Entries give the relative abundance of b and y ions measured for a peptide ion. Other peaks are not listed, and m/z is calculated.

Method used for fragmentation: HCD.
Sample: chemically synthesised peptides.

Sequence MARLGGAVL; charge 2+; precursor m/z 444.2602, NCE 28
132.102   380 (y1), 231.170   90 (y2), 329.179   60 (b7 2+), 359.186   20 (b3),
378.713   10 (b8 2+), 529.292   10 (b5), 586.313   60 (b6), 657.350   999 (b7),
685.436   20 (y7), 756.419   649 (b8)

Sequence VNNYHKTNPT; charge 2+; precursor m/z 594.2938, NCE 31
214.119   220 (b2), 217.118   999 (y2), 328.162   160 (b3), 486.238   110 (b8 2+),
487.738   270 (y8 2+), 534.765   150 (b9 2+), 544.760   340 (y9 2+), 560.304   200 (y5),
697.363   270 (y6), 857.426   100 (b7), 860.426   120 (y7), 971.469   330 (b8)

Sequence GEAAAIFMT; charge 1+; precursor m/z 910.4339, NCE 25
251.106   70 (y2), 258.108   170 (b3), 329.146   190 (b4), 398.174   60 (y3),
400.183   999 (b5), 511.258   100 (y4), 513.267   919 (b6), 582.296   60 (y5),
660.335   779 (b7), 791.376   400 (b8)

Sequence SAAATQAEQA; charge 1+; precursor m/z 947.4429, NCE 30
159.076   313 (b2), 218.114   242 (y2), 230.114   999 (b3), 301.151   939 (b4),
347.156   141 (y3), 402.198   303 (b5), 530.257   434 (b6), 601.294   373 (b7)

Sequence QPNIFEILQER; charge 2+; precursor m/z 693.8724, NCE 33
175.119   132 (y1), 226.119   29 (b2), 304.162   73 (y2), 432.220   162 (y3),
545.304   294 (y4), 629.843   29 (y10 2+), 658.388   338 (y5), 787.431   558 (y6),
934.499   999 (y7), 1047.583   118 (y8), 1161.626   323 (y9)